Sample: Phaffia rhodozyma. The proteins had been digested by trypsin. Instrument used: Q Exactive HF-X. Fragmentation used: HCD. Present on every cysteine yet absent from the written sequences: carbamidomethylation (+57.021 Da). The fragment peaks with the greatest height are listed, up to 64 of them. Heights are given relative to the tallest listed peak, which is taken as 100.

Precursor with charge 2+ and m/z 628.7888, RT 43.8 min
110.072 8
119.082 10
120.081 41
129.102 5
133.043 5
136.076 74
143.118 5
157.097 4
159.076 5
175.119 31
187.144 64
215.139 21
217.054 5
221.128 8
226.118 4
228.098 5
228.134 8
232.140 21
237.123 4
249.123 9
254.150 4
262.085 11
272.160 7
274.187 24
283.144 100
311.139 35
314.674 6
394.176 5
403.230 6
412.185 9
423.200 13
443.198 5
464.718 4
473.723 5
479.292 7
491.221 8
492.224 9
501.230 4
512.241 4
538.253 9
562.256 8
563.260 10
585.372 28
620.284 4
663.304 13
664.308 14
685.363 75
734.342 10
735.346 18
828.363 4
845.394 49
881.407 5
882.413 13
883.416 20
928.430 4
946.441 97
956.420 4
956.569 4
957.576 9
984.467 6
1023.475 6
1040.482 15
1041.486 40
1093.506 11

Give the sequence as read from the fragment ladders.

The precursor sits at m/z 628.7888 with charge 2+, so the neutral mass is 1255.563 Da.

y series | from C-terminus | start H2O + H+ (19.018):
y1 175.119: +156.101 = R
y2 274.187: +99.068 = V
y3 403.230: +129.043 = E
y 685.363: +282.133 = a gap (residues unknown)
y 845.394: +160.031 = C(+57.02)
y 946.441: +101.047 = T
y 1093.506: +147.065 = F
Step from the last y ion to MH+: 163.06 = Y

b ladder, read from the N-terminal end, beginning with a proton (1.007):
b2 311.139: +310.132 = tentatively F + Y, order unknown
b3 412.185: +101.046 = T

Together the steps give YFTC[gap 282.133]EVR, with each open stretch written as its mass.

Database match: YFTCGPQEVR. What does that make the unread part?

The gap of 282.133 is GPQ, calculated 282.133.
Peptide mass: 1255.566 Da (calculated).

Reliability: 99%
Assignments:
- 175.119: y1
- 274.187: y2
- 403.230: y3
- 314.674: y5 2+
- 685.363: y6
- 845.394: y7
- 423.200: y7 2+
- 946.441: y8
- 473.723: y8 2+
- 1093.506: y9
- 311.139: b2
- 412.185: b3
- 828.363: y7-NH3
- 928.430: y8-H2O
- 464.718: y8-H2O 2+
- 538.253: y9-H2O 2+
- 394.176: b3-H2O
- 283.144: a2
- 221.128: int FT-CO
- 226.118: int PQ
- 249.123: int FT
- 262.085: int TC
- 120.081: imm F
- 133.043: imm C(cam)
- 136.076: imm Y
Probably mixed in: TLGTFATAGSDGR, 2+, precursor 627.31. Ions: b2 215.139, y2 232.140, b3 272.160, y5 491.221, y6 562.256, y7 663.304, y8 734.342, y9 881.407